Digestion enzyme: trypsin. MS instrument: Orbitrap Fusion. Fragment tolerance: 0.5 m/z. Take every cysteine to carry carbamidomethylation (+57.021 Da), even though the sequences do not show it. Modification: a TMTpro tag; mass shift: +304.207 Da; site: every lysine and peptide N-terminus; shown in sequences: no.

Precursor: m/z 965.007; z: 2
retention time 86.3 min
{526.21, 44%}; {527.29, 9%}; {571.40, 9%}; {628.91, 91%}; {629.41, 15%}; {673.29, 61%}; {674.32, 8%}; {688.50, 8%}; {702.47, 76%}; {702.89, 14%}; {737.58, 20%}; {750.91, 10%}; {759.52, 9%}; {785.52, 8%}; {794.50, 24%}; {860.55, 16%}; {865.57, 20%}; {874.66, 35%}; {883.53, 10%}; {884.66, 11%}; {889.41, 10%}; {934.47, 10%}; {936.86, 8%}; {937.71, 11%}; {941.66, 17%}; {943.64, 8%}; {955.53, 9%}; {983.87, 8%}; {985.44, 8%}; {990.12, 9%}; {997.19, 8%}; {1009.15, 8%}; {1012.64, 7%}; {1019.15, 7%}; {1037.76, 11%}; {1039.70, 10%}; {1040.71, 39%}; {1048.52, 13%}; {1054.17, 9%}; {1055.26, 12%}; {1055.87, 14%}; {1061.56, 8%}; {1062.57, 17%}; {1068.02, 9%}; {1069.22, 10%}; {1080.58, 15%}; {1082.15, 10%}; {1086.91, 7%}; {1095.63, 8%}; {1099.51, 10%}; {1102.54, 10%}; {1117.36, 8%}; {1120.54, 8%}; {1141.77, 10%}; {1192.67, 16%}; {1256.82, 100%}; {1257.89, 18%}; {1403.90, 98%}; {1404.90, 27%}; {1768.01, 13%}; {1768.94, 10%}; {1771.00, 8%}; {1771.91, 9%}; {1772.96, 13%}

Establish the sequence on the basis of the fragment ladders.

The precursor appears at m/z 965.007 with charge 2+; its neutral mass is 1927.999 Da.

y ions, from the C-terminus, starting at water plus a proton (19.018):
y? 526.21: +507.19 = a gap (residues unknown)
y? 673.29: +147.08 = F
y? 889.41: +216.12 = a gap that could be D + T, or E + S
y? 1192.67: +303.26 = a gap that could be F + R, or M(+15.99) + R
Interval from the last y ion to the full peptide (MH+): 736.34 = K(+304.21) with the terminal +304.21

The b series goes from the N-terminus, and its starting value is a proton (1.007):
b1 737.58: +736.57 = K(+304.21) with the terminal +304.21
b2 884.66: +147.08 = F
b3 941.66: +57.00 = G
b4 1040.71: +99.05 = V
b5 1141.77: +101.06 = T
b6 1256.82: +115.05 = D
b7 1403.90: +147.08 = F
From the final b ion to the full peptide (MH+, water subtracted): 507.10 = a gap (residues unknown)

So far the sequence reads KFGVTDF[507.19 Da], with masses in place of the unread parts.

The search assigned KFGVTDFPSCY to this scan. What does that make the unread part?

507.19: PSC[+57.0215]Y, 507.179 by calculation
Peptide mass: 1928.000 Da (calculated).

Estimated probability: 99%
Peak annotations: 526.21 = y4; 527.29 = y4 isotope; 571.40 = b5++; 628.91 = b6++; 673.29 = y5; 674.32 = y5 isotope; 702.47 = b7++; 737.58 = b1; 785.52 = b9-H2O++; 794.50 = b9++; 874.66 = b10++; 884.66 = b2; 889.41 = y7; 941.66 = b3; 1012.64 = a4; 1040.71 = b4; 1141.77 = b5; 1192.67 = y10; 1256.82 = b6; 1257.89 = b6 isotope; 1403.90 = b7; 1404.90 = b7 isotope